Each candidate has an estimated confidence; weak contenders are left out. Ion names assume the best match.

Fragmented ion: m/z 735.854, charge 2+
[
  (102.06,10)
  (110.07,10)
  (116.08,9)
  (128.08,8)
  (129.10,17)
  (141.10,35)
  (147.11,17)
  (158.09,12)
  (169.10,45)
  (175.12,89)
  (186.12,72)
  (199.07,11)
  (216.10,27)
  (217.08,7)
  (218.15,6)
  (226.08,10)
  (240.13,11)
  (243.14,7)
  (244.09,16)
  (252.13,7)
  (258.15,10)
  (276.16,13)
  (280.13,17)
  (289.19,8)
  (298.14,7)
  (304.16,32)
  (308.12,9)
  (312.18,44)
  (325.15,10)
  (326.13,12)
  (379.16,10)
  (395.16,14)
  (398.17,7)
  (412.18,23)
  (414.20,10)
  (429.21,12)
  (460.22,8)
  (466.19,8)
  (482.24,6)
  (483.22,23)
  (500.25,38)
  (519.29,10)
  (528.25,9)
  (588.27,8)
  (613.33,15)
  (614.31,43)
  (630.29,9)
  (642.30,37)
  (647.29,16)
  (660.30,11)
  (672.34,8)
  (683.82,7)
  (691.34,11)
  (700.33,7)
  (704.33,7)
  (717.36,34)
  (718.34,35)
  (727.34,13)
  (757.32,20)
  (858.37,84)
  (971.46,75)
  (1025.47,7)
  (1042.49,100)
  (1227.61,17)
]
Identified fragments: imm(E) at 102.06, imm(H) at 110.07, y1-17 at 158.09, y1 at 175.12, int(TD-18) at 199.07, a2 at 216.10, int(TD) at 217.08, b2-18 at 226.08, b2 at 244.09, y2 at 312.18, y6^2 at 379.16, b3-17 at 412.18, b3 at 429.21, b4-18 at 482.24, b4-17 at 483.22, b4 at 500.25, y4 at 528.25, b5 at 613.33, y10^2 at 614.31, y5 at 642.30, precursor-17^2 at 727.34, y6 at 757.32, y7 at 858.37, y8 at 971.46, y9-17 at 1025.47, y9 at 1042.49, y10 at 1227.61
Match: NEK(+57.02)AITDNSEHR - fairly high
Modifications: carbamidomethylation on K3
Matched intensity: 58%
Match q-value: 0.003

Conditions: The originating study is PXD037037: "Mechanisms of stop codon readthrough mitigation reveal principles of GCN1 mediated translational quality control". Organisms in this study: Caenorhabditis elegans and Homo sapiens. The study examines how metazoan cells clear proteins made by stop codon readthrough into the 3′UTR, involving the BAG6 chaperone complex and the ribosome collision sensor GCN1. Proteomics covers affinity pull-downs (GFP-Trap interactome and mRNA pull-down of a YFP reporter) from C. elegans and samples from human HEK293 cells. The protein sample was treated with trypsin for digestion. For these measurements the instrument was Q Exactive HF and fragmentation was done by HCD.